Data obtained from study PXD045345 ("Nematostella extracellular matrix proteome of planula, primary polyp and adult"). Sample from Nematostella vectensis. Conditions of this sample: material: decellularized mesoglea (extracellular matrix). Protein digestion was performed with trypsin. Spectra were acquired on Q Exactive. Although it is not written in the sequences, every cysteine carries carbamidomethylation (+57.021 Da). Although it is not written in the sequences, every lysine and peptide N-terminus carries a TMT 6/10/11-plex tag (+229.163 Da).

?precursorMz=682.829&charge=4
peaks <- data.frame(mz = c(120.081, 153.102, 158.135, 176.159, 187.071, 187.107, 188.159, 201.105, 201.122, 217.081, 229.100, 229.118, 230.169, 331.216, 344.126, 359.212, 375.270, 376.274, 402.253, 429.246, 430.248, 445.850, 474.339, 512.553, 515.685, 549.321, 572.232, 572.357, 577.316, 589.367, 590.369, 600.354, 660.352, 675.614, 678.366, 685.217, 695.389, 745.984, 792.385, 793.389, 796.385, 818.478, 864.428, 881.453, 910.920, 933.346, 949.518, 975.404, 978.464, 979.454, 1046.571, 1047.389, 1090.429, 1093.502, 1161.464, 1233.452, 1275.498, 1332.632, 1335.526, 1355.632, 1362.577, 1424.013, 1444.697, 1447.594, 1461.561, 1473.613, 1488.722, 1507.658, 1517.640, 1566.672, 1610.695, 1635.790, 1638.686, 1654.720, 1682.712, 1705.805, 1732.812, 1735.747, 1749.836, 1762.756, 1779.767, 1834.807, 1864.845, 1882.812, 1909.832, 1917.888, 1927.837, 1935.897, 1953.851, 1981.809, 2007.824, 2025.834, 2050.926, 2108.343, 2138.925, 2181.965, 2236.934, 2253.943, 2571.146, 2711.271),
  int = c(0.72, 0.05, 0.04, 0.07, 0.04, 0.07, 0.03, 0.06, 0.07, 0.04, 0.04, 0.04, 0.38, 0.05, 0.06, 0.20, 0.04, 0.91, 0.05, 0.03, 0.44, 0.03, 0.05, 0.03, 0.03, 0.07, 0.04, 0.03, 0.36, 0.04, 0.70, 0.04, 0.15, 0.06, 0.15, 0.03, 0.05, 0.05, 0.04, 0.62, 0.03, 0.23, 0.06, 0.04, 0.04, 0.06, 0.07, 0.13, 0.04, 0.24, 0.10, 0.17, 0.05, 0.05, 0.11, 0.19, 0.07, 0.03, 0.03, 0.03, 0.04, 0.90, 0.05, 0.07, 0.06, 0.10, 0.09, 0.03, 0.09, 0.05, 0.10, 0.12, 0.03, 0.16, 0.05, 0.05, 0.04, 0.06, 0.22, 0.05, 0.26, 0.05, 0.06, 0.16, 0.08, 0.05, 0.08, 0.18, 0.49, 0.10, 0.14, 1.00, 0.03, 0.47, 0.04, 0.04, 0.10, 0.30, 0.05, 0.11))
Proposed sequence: unidentified
Precursor neutral mass: 2727.287 Da